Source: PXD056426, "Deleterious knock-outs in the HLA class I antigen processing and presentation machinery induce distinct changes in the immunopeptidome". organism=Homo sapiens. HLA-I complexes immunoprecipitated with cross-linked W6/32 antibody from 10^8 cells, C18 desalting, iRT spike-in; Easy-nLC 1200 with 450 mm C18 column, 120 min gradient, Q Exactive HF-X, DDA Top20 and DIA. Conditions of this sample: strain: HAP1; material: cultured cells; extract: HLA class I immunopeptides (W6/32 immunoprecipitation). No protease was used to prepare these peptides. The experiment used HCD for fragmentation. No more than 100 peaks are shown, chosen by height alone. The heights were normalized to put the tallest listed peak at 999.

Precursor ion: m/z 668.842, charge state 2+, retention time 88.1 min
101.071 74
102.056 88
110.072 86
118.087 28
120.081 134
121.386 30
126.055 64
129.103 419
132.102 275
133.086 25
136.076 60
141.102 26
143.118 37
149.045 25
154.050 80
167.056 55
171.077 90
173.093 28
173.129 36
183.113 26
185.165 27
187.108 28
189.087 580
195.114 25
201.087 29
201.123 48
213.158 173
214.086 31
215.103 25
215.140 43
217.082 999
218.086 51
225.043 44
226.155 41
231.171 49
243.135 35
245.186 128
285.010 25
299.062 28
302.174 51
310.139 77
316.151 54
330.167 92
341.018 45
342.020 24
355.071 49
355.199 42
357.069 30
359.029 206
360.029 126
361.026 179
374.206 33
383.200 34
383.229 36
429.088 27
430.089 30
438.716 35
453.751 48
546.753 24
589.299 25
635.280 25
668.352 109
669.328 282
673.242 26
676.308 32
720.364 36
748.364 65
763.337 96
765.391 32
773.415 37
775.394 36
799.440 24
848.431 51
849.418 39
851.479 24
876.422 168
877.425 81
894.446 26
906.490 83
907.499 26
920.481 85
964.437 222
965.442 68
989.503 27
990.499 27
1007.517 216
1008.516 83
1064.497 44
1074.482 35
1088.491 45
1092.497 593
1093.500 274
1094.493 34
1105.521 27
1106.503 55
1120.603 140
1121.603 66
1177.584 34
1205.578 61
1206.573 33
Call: SELSFREDQIL
Probability: 0.99
Lower-ranked matches: none close
Monoisotopic mass: 1335.6670 Da; Matched intensity: 54%; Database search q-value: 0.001; From protein: LIM/homeobox protein Lhx4 (LHX4, Q969G2); Position in protein: 254-264; Species: Homo sapiens; Observed mass: 1335.669 Da
Assignments:
- 101.071: Imm-Q
- 102.056: Imm-E
- 120.081: Imm-F
- 132.102: y1
- 173.129: int. LS-CO
- 183.113: int. LS-H2O
- 189.087: a2
- 201.123: int. LS
- 215.140: int. EL-CO
- 217.082: b2
- 218.086: b2 13C
- 243.135: int. EL
- 245.186: y2
- 302.174: a3
- 330.167: b3
- 546.753: b9^2
- 720.364: b6
- 773.415: y6
- 849.418: b7
- 920.481: y7
- 964.437: b8
- 965.442: b8 13C
- 989.503: y8-H2O
- 990.499: y8-H2O 13C
- 1007.517: y8
- 1008.516: y8 13C
- 1064.497: a9
- 1074.482: b9-H2O
- 1092.497: b9
- 1093.500: b9 13C
- 1120.603: y9
- 1121.603: y9 13C
- 1177.584: a10
- 1205.578: b10
- 1206.573: b10 13C